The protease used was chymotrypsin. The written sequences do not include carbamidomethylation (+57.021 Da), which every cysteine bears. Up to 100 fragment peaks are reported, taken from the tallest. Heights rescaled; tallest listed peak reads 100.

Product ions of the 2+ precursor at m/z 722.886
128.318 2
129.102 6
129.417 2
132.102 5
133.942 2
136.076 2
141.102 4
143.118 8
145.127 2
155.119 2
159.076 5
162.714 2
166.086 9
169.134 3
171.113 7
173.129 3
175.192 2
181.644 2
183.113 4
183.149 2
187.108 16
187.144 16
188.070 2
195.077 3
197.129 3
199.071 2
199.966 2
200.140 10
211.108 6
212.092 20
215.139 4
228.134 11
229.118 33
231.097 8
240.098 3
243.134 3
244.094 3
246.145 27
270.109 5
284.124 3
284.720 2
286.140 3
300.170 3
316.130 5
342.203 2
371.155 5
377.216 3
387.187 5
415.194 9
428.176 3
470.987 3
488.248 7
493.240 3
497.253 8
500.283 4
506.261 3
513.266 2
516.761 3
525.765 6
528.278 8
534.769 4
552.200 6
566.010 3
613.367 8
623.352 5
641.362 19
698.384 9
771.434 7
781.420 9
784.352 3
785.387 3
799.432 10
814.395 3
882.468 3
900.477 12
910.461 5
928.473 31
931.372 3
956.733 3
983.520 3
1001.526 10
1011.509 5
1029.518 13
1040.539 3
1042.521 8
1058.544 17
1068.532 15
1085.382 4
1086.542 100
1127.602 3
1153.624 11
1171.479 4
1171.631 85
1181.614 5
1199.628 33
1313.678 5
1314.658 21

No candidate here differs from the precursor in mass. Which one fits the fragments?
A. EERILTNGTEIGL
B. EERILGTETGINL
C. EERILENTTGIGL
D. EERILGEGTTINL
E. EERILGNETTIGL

Option B: EERILGTETGINL.

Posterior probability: 99%
Annotation: 132.102 (y1), 143.118 (internal-LG-CO), 159.076 (internal-GT), 171.113 (internal-LG), 228.134 (y2-H2O), 229.118 (y2-NH3), 231.097 (a2), 246.145 (y2), 342.203 (y3-NH3), 415.194 (b3), 500.283 (a4), 506.261 (b9-H2O++), 528.278 (b4), 534.769 (b10-H2O++), 613.367 (a5), 623.352 (b5-H2O), 641.362 (b5), 698.384 (b6), 771.434 (a7), 781.420 (b7-H2O), 799.432 (b7), 900.477 (a8), 910.461 (b8-H2O), 928.473 (b8), 1001.526 (a9), 1011.509 (b9-H2O), 1029.518 (b9), 1058.544 (a10), 1068.532 (b10-H2O), 1086.542 (b10), 1171.631 (a11), 1181.614 (b11-H2O), 1199.628 (b11), 1313.678 (b12)